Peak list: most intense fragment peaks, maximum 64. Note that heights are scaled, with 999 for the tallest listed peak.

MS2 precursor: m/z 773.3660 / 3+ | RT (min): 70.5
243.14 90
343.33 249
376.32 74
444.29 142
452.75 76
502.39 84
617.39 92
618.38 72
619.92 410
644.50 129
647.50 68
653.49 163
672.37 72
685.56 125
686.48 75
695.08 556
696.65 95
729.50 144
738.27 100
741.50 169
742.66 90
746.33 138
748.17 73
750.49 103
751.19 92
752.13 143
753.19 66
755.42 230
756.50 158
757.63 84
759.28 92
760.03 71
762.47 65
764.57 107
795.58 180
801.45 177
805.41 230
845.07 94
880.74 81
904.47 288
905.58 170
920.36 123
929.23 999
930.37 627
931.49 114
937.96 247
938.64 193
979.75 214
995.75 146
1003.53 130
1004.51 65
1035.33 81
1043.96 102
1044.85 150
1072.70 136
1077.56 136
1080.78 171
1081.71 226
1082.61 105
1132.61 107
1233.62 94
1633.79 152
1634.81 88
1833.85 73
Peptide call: [+229.1629]-VDGGGGEEPAGSFEDAEGPRR, probability 99%
Calculated monoisotopic mass: 2317.0774 Da
Precursor mass error: -0.5 ppm
Share of listed intensity explained: 33%
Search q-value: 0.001
From protein: Potassium/sodium hyperpolarization-activated cyclic nucleotide-gated channel 1 (Hcn1, O88704)
Protein's organism: Mus musculus
Measured neutral mass: 2317.076 Da
Order not shown by the fragments: P9-D15, A16-E17, G18-R20
Annotated peaks:
y4^2: 243.14
y6^2: 343.33
b2: 444.29
b6: 672.37
y13^2: 695.08
y14-H2O^2: 750.49
y14^2: 759.28
b7: 801.45
y17^2: 880.74
y19-H2O^2 or y8: 929.23
y19^2: 937.96
y20^2: 995.75
b20^2: 1072.70
b15: 1633.79
b15+i: 1634.81
b17: 1833.85

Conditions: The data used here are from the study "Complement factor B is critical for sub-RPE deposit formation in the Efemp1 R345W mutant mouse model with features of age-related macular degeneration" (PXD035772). The origin of the sample is Mus musculus. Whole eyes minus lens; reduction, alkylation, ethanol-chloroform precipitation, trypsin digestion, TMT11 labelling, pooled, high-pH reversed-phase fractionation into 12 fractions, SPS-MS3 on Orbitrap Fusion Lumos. Digestion was done with trypsin. Spectra were recorded on Orbitrap Fusion Lumos using CID fragmentation. Expect fragment mass errors of up to 0.5 m/z.